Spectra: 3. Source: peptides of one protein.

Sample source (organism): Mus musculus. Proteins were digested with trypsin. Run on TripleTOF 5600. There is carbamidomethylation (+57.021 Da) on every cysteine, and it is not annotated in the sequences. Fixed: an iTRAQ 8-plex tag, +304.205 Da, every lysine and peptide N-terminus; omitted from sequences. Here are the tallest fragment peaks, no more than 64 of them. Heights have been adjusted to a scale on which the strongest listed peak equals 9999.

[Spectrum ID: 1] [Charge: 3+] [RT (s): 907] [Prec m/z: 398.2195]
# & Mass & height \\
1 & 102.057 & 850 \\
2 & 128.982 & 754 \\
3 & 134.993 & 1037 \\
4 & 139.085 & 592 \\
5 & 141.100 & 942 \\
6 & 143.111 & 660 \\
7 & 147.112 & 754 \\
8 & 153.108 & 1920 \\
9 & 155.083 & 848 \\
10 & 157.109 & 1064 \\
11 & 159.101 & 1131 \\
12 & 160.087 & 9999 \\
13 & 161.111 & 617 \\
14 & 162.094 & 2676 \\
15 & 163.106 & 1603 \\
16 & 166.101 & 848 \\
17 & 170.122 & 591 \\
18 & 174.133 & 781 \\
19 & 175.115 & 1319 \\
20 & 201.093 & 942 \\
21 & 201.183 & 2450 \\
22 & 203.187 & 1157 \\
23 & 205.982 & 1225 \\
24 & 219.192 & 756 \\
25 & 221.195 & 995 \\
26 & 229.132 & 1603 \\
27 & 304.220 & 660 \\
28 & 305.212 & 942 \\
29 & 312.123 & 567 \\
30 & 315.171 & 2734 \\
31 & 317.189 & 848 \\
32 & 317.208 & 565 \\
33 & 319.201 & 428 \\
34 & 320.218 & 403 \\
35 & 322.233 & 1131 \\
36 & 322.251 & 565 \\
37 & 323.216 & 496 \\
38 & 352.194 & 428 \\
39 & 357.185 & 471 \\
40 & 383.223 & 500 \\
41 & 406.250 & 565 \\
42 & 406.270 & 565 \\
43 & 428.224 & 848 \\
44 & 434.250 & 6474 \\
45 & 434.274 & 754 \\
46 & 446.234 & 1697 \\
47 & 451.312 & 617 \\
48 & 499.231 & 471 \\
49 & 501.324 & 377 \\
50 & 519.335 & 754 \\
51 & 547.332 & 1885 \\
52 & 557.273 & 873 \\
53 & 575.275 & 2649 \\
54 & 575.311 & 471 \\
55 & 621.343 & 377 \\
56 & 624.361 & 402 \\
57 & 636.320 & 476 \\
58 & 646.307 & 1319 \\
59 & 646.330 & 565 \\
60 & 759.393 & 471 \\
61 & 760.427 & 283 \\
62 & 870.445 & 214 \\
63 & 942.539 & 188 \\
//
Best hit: ELAEEAAR
Estimated confidence: 99%
Annotated peaks: 159.101 is y3²⁺ | 175.115 is y1 | 229.132 is y2-NH3 | 305.212 is intact tag | 317.189 is y3 | 406.250 is a1 | 428.224 is y4-H2O | 434.250 is b1 | 446.234 is y4 | 519.335 is a2 | 547.332 is b2 | 557.273 is y5-H2O | 575.275 is y5 | 646.307 is y6 | 759.393 is y7

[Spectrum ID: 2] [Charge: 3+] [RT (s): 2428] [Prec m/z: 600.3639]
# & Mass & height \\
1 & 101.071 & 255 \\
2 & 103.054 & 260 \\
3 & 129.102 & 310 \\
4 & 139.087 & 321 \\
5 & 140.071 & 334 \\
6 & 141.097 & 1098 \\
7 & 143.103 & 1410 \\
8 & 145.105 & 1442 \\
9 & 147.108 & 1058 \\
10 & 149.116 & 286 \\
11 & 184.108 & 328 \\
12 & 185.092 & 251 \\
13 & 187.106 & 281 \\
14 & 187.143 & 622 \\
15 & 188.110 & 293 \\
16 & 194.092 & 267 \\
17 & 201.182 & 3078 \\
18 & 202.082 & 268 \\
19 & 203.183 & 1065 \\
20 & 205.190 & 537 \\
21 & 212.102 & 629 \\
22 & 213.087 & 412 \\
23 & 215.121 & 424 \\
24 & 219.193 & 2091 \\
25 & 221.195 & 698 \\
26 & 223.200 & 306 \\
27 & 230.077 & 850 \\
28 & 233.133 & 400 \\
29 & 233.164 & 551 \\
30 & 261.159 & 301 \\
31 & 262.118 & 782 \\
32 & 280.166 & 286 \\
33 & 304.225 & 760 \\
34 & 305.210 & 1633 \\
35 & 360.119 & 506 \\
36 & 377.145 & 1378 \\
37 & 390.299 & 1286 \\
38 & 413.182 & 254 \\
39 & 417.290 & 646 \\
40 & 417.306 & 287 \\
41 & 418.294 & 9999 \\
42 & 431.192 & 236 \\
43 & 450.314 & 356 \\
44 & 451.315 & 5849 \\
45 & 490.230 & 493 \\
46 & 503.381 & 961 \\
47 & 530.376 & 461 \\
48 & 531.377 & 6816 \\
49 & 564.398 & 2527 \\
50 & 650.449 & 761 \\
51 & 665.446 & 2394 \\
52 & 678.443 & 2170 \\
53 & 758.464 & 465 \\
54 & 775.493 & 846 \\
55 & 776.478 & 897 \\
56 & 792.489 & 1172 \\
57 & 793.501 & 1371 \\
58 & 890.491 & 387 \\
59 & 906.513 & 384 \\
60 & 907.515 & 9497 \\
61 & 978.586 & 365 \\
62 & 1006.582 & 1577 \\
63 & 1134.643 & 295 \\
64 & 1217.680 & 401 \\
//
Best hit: LLFNDVQTLK
Estimated confidence: 99%
Annotated peaks: 101.071 is immonium Q | 202.082 is internal-ND-CO | 230.077 is internal-ND | 233.164 is internal-LF-CO | 261.159 is internal-LF | 262.118 is internal-FN | 305.210 is intact tag | 377.145 is internal-FND | 390.299 is a1 | 418.294 is b1 | 451.315 is y1 | 490.230 is internal-LFND | 503.381 is a2 | 531.377 is b2 | 564.398 is y2 | 650.449 is a3 | 665.446 is y3 | 678.443 is b3 | 775.493 is y4-H2O | 776.478 is y4-NH3 | 792.489 is b4 | 793.501 is y4 | 890.491 is b5-NH3 | 907.515 is b5 | 978.586 is a6 | 1006.582 is b6 | 1134.643 is b7 | 1217.680 is b8-H2O

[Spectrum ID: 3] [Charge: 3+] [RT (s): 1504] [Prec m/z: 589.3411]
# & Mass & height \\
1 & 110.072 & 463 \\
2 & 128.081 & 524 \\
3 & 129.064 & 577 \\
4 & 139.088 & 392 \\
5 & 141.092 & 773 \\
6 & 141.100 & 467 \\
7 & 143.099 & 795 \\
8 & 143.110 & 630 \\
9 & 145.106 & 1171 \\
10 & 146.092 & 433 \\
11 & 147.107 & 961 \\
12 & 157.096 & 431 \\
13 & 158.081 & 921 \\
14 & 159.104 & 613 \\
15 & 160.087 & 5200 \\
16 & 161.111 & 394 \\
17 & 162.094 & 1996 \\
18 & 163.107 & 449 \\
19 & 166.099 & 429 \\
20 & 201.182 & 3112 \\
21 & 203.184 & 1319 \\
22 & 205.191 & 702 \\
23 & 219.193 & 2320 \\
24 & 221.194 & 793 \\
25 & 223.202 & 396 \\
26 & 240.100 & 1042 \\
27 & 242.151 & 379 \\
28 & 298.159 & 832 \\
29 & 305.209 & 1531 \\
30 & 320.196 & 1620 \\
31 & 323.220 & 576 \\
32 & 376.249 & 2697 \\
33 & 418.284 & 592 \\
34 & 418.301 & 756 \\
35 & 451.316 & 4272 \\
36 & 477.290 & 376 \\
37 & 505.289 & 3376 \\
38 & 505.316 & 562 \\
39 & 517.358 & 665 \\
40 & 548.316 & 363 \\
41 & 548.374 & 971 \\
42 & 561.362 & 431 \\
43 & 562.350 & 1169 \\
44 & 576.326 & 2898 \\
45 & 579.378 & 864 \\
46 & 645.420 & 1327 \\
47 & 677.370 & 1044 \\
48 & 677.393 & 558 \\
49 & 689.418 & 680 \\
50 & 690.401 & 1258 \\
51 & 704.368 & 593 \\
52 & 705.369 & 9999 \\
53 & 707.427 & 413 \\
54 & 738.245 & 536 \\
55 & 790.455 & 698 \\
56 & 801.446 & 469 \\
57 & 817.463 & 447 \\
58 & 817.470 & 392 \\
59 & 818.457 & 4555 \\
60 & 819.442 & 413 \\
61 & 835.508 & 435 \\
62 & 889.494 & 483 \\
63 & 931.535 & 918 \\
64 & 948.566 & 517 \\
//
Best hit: AEAELLQQQK
Estimated confidence: 99%
Annotated peaks: 242.151 is internal-LQ | 305.209 is intact tag | 376.249 is b1 | 451.316 is y1 | 477.290 is a2 | 505.289 is b2 | 561.362 is y2-H2O | 562.350 is y2-NH3 | 576.326 is b3 | 579.378 is y2 | 677.370 is a4 | 689.418 is y3-H2O | 690.401 is y3-NH3 | 705.369 is b4 | 707.427 is y3 | 790.455 is a5 | 818.457 is b5 | 931.535 is b6 | 948.566 is y5

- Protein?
  Plectin (Plec, Q9QXS1).